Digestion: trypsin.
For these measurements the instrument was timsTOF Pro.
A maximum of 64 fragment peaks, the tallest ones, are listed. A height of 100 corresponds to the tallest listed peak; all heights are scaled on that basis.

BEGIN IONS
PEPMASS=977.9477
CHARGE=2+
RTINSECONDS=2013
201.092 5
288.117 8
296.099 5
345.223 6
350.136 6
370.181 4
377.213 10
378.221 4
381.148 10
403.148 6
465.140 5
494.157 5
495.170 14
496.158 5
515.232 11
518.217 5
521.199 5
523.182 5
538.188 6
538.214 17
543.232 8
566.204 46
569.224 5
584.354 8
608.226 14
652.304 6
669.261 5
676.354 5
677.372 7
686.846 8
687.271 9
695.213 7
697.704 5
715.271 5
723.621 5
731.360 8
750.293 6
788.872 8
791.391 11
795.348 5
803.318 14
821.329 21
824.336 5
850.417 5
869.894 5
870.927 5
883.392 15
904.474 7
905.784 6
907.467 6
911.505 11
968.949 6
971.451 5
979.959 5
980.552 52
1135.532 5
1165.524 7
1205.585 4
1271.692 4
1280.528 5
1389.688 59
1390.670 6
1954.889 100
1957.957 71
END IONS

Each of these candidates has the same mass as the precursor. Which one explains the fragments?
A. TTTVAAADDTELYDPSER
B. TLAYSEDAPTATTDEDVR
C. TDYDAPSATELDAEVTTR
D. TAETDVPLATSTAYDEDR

Select C (TDYDAPSATELDAEVTTR). Matches among the b and y ions: 1 for A, 0 for B, 11 for C and 1 for D.

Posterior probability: 0.99
Identified fragments: internal YDA = 350.14, y3 = 377.21, b4 = 495.17, a5 = 538.21, b5 = 566.20, y6 = 676.35, y13-NH3++ = 686.85, b7 = 750.29, y7 = 791.39, b8-H2O = 803.32, b8 = 821.33, y16++ = 869.89, y8 = 904.47, precursor-H2O++ = 968.95, y11 = 1205.59, y13 = 1389.69, precursor = 1954.89